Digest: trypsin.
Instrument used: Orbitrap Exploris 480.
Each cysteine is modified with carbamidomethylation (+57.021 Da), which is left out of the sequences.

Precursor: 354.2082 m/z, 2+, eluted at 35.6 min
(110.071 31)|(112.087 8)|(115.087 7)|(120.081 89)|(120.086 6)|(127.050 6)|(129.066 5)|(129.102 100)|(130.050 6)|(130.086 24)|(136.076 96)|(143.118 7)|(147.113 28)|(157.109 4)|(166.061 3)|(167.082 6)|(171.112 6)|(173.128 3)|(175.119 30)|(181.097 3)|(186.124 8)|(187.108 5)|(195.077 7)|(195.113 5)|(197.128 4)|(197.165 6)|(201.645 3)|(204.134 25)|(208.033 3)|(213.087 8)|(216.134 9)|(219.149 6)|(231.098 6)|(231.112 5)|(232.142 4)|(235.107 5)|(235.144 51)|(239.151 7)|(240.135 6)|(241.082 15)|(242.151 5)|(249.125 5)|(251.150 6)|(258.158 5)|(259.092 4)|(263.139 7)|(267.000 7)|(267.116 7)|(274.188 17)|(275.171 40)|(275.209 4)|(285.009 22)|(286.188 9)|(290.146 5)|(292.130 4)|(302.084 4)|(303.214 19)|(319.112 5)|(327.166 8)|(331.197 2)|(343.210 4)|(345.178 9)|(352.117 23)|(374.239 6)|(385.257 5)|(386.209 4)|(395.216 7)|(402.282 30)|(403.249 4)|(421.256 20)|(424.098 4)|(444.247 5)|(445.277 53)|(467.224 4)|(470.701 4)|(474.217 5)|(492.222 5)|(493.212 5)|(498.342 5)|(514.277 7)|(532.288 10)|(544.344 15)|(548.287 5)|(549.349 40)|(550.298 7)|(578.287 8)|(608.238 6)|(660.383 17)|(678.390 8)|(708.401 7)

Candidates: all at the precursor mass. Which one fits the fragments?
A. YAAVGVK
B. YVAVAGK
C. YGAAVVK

Which one? B, YVAVAGK. Per candidate, the matched b and y ions number 3 for A, 7 for B and 3 for C.

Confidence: near certain
Identified fragments: {"y1+": 147.113, "y2+": 204.134, "y3+": 275.171, "y4+": 374.239, "y5+": 445.277, "y6+": 544.344, "b2+": 263.139, "y1-H2O+": 129.102, "y1-NH3+": 130.086, "y2-H2O+": 186.124, "y2-NH3+": 187.108, "a2+": 235.144, "int AVA": 242.151, "imm Y": 136.076}